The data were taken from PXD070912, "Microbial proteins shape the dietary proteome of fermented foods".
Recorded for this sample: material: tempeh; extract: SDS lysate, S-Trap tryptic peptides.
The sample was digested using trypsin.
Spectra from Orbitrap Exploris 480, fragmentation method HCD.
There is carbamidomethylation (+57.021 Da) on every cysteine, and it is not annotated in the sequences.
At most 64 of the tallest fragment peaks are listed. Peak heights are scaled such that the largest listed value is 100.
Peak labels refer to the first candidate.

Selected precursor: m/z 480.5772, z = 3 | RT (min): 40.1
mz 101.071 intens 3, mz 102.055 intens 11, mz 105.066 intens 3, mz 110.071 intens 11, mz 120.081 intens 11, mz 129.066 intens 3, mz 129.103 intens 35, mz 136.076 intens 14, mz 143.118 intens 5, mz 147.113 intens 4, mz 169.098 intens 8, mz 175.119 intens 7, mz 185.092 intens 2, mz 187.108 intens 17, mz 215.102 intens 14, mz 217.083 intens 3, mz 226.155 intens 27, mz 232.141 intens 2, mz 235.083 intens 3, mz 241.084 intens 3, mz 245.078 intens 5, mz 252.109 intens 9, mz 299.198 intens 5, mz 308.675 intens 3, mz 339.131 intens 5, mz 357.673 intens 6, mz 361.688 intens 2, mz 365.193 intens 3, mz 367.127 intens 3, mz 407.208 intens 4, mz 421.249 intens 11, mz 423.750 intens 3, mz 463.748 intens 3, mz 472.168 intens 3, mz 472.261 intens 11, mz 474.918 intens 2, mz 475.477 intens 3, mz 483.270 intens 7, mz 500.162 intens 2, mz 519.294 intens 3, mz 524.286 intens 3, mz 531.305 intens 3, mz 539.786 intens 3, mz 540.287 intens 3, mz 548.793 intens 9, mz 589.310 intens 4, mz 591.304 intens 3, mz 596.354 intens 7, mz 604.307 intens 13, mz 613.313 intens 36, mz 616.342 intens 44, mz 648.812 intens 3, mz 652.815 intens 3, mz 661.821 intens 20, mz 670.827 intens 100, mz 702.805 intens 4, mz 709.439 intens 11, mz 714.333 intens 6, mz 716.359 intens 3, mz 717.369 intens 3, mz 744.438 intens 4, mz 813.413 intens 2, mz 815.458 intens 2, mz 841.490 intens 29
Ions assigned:
imm E 102.055
y1 175.119
int. PS 185.092
a2 187.108
b2 215.102
int. DE-28 217.083
int. PK 226.155
y2 232.141
int. DE 245.078
y6^2+ 308.675
y8^2+ 421.249
y5 519.294
y11-18^2+ 539.786
y11-18^2+ iso1 540.287
y11^2+ 548.793
y12-18^2+ 604.307
y12^2+ 613.313
y6 616.342
y13-18^2+ 661.821
y13^2+ 670.827
y7 744.438
y8 841.490
Shortlist:
  VDEN[Ammonia-loss]GTPKPSSLGR, 70%
  none of these, 30%